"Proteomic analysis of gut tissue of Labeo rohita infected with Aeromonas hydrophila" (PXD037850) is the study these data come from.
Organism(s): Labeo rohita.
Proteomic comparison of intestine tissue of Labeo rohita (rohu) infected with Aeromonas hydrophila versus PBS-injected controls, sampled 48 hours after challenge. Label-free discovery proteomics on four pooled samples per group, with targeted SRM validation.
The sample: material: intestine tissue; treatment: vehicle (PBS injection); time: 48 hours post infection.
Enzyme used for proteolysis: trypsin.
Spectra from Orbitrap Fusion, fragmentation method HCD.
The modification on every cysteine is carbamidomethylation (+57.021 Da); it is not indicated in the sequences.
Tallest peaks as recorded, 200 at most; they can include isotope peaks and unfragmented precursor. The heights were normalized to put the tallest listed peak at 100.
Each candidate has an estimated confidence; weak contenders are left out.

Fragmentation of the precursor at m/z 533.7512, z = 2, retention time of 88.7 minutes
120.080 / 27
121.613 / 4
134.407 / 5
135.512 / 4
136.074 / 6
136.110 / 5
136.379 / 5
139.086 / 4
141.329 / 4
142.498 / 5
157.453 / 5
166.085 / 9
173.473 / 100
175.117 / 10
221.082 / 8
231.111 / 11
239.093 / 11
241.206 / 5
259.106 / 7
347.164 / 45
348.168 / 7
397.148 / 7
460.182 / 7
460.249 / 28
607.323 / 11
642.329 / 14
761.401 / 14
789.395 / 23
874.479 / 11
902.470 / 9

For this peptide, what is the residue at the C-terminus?
R = arginine.

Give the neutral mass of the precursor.
The m/z less the proton mass (1.00728), all multiplied by 2, is 1065.488 Da.

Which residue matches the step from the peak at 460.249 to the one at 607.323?
The spacing of 147.074 matches phenylalanine (F), whose residue mass is 147.068.

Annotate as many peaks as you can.
y1 +R 175.117, y3 +GD 347.164, y4 +L 460.249, y5 +F 607.323, b2 +[-17.0265]-QF 259.106, b4 +SN 460.182, a2 231.111, immonium F 120.080, y3 iso1 348.168

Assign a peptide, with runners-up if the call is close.
[-17.0265]-QFSNFLGDR - 99%

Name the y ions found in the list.
y1, y3, y4 and y5.

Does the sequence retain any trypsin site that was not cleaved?
No missed sites.

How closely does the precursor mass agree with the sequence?
Against the calculated m/z of 533.7513, the error is -0.1 ppm.